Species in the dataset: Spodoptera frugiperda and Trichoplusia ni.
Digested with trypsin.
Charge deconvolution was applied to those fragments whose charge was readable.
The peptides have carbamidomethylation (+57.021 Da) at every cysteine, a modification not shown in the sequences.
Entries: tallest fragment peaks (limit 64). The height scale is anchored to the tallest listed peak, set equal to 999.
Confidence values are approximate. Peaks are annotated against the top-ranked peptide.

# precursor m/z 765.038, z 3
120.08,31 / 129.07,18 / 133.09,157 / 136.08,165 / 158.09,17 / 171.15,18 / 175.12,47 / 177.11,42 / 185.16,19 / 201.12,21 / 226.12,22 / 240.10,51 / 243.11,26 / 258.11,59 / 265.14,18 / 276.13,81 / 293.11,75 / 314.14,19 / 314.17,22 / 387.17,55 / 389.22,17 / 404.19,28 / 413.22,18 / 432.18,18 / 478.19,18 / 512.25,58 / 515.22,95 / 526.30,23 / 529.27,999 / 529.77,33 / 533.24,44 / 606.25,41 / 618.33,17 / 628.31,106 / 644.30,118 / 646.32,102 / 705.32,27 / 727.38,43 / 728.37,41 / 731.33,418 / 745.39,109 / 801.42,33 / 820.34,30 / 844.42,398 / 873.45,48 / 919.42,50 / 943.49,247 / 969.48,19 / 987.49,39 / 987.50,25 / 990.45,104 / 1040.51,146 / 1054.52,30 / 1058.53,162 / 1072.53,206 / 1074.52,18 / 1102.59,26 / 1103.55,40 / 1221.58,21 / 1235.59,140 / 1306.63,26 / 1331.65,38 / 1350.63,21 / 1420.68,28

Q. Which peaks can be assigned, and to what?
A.
529.27	y_4
731.33	y_6
844.42	y_7
943.49	y_8
1072.53	y_9
136.08	imm. Y
1058.53	b_9
1040.51	b_9-H2O
1235.59	y_10
644.30	y_5
745.39	b_6
628.31	b_5-H2O
646.32	b_5
515.22	b_4-H2O
276.13	int QF
293.11	int YE
258.11	b_2
512.25	y_4-NH3
387.17	b_3-H2O
240.10	b_2-H2O
873.45	b_7
175.12	y_1
533.24	b_4
727.38	b_6-H2O
987.49	b_8
120.08	imm. F
1054.52	y_9-H2O
404.19	int QFQ
1420.68	y_12
243.11	int QN
1306.63	y_11
226.12	int PQ
1350.63	b_11
201.12	int LS
1221.58	b_10
969.48	b_8-H2O
314.14	y_5-NH3²⁺
413.22	int VQNA
265.14	y_4²⁺
478.19	int NAYE
389.22	int FQL
618.33	a_5
158.09	y_1-NH3

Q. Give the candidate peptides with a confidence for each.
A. EQFQLVQNAYEVLSDPQER
Assignment confidence: 99%
Could also be: none